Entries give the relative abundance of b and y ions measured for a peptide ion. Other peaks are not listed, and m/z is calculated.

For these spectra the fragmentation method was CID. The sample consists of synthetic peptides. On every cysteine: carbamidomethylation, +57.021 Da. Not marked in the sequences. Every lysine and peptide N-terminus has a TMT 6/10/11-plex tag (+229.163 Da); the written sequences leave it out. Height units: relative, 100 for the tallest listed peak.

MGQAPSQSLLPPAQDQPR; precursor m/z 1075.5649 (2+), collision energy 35
361.211;2 <b1>
400.230;10 <y3>
418.232;2 <b2>
546.291;13 <b3>
617.328;14 <b4>
643.316;2 <y5>
675.362;2 <y12^2>
714.353;3 <y6>
801.413;3 <b6>
811.406;6 <y7>
908.458;100 <y8>
929.471;6 <b7>
1016.503;9 <b8>
1021.543;13 <y9>
1129.587;22 <b9>
1134.627;4 <y10>
1221.659;5 <y11>
1242.671;69 <b10>
1339.724;2 <b11>
1349.717;2 <y12>
1436.749;1 <y13>
1533.802;24 <y14>
1604.839;6 <y15>
1750.900;8 <b15>
1789.919;3 <y17>
1878.958;1 <b16>
1976.011;1 <b17>

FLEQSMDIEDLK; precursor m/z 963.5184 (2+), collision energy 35
376.276;41 <y1>
377.239;31 <b1>
489.360;100 <y2>
490.323;47 <b2>
546.794;14 <y7^2>
604.387;27 <y3>
619.365;41 <b3>
654.339;1 <y9^2>
718.861;25 <y10^2>
733.429;22 <y4>
747.424;27 <b4>
834.456;29 <b5>
846.513;60 <y5>
965.496;3 <b6>
1080.523;70 <b7>
1092.581;14 <y7>
1179.613;26 <y8>
1193.607;15 <b8>
1307.671;13 <y9>
1322.650;17 <b9>
1436.714;13 <y10>
1437.677;77 <b10>
1549.798;12 <y11>
1550.761;21 <b11>

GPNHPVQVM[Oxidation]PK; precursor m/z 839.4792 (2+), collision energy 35
287.192;6 <b1>
376.276;15 <y1>
416.237;1 <b6^2>
473.328;97 <y2>
480.267;3 <b7^2>
498.287;22 <b3>
529.801;3 <b8^2>
590.839;14 <y8^2>
603.319;3 <b9^2>
620.364;21 <y3>
635.346;100 <b4>
647.861;2 <y9^2>
696.387;19 <y10^2>
719.432;11 <y4>
732.399;4 <b5>
831.467;28 <b6>
847.491;3 <y5>
946.559;3 <y6>
959.526;20 <b7>
1043.612;87 <y7>
1058.594;46 <b8>
1180.671;9 <y8>
1205.630;40 <b9>
1302.683;2 <b10>
1391.767;3 <y10>

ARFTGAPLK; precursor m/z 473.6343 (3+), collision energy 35
229.158;9 <b2^2>
293.710;65 <y3^2>
301.207;4 <b1>
302.692;4 <b3^2>
329.228;1 <y4^2>
353.216;4 <b4^2>
376.276;81 <y1>
381.727;19 <b5^2>
408.263;3 <y6^2>
417.245;56 <b6^2>
457.308;12 <b2>
465.772;19 <b7^2>
489.360;45 <y2>
522.314;11 <b8^2>
586.413;100 <y3>
604.377;1 <b3>
657.450;11 <y4>
714.471;7 <y5>
762.446;5 <b5>
815.519;3 <y6>
833.483;20 <b6>
962.587;3 <y7>
1043.620;3 <b8>

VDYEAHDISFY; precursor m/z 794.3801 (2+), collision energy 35
329.150;3 <y2>
416.182;1 <y3>
444.266;7 <b2>
472.737;9 <b6^2>
529.266;6 <y4>
530.251;100 <b7^2>
572.751;13 <y9^2>
586.793;69 <b8^2>
607.329;2 <b3>
630.309;29 <b9^2>
703.843;22 <b10^2>
736.371;13 <b4>
781.352;3 <y6>
807.409;14 <b5>
852.389;3 <y7>
944.468;9 <b6>
1059.495;7 <b7>
1144.495;3 <y9>
1172.578;4 <b8>
1259.521;1 <y10>

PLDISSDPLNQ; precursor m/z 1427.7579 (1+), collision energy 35
440.307;1 <b2>
555.334;23 <b3>
668.418;8 <b4>
755.450;6 <b5>
842.482;4 <b6>
957.509;100 <b7>
1054.562;1 <b8>
1167.646;8 <b9>
1281.689;19 <b10>

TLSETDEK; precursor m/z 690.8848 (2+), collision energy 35
331.218;15 <b1>
376.276;29 <y1>
444.302;15 <b2>
469.237;1 <y6^2>
505.318;98 <y2>
525.779;2 <y7^2>
531.334;12 <b3>
620.345;11 <y3>
660.377;42 <b4>
721.393;25 <y4>
761.424;4 <b5>
850.436;11 <y5>
876.451;100 <b6>
937.468;27 <y6>
1005.494;14 <b7>
1050.552;20 <y7>

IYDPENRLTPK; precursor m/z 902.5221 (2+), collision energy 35
343.254;3 <b1>
376.276;25 <y1>
473.328;23 <y2>
479.306;10 <y6^2>
506.318;5 <b2>
559.296;3 <b7^2>
574.376;3 <y3>
592.353;100 <y8^2>
615.838;3 <b8^2>
621.345;84 <b3>
649.867;3 <y9^2>
687.460;5 <y4>
714.888;7 <b10^2>
718.397;8 <b4>
843.561;7 <y5>
847.440;13 <b5>
957.604;10 <y6>
1117.584;2 <b7>
1183.700;77 <y8>
1230.668;3 <b8>
1298.727;2 <y9>
1331.716;10 <b9>
1428.768;8 <b10>
1461.790;3 <y10>

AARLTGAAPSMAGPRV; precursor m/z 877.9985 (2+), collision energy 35
301.207;11 <b1>
372.244;11 <b2>
528.346;22 <b3>
614.329;11 <y13^2>
628.853;22 <b11^2>
664.371;33 <b12^2>
692.380;22 <y14^2>
727.898;11 <y15^2>
741.408;11 <b14^2>
742.477;22 <b5>
799.499;56 <b6>
814.424;67 <y8>
819.459;100 <b15^2>
870.536;11 <b7>
885.461;11 <y9>
941.573;44 <b8>
1013.520;22 <y11>
1114.567;44 <y12>
1227.651;56 <y13>
1256.698;22 <b11>
1327.735;33 <b12>
1384.757;33 <b13>

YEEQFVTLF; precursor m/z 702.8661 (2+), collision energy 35
279.170;12 <y2>
380.218;25 <y3>
926.446;25 <b5>
1025.514;100 <b6>
1126.562;50 <b7>

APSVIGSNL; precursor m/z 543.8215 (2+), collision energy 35
246.145;18 <y2>
301.207;14 <b1>
333.177;5 <y3>
390.198;39 <y4>
398.260;1 <b2>
485.292;9 <b3>
503.282;50 <y5>
584.361;81 <b4>
602.351;4 <y6>
689.383;1 <y7>
697.445;100 <b5>
754.466;18 <b6>
786.436;9 <y8>
841.498;36 <b7>
955.541;4 <b8>

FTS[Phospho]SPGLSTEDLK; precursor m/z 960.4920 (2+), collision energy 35
376.276;59 <y1>
377.239;28 <b1>
461.258;2 <y6^2>
478.286;18 <b2>
489.360;100 <y2>
517.800;1 <y7^2>
546.311;8 <y8^2>
594.837;7 <y9^2>
604.387;34 <y3>
638.353;2 <y10^2>
645.285;10 <b3>
721.852;3 <y11^2>
732.317;12 <b4>
733.429;13 <y4>
829.369;33 <b5>
834.477;28 <y5>
886.391;14 <b6>
921.509;60 <y6>
999.475;17 <b7>
1034.593;7 <y7>
1091.615;33 <y8>
1187.555;4 <b9>
1188.667;94 <y9>
1275.699;79 <y10>
1316.597;13 <b10>
1431.624;34 <b11>
1442.698;4 <y11>
1543.745;7 <y12>
1544.708;16 <b12>

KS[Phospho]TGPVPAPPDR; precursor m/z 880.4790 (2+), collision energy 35
376.208;14 <y7^2>
424.735;2 <y8^2>
484.251;11 <y4>
555.289;3 <y5>
587.428;5 <b1>
652.341;13 <y6>
687.383;1 <b9^2>
735.910;3 <b10^2>
751.410;2 <y7>
754.426;7 <b2>
793.423;3 <b11^2>
848.462;100 <y8>
855.474;2 <b3>
905.484;5 <y9>
1006.532;6 <y10>
1108.617;9 <b6>
1173.530;1 <y11>
1276.707;8 <b8>
1585.839;6 <b11>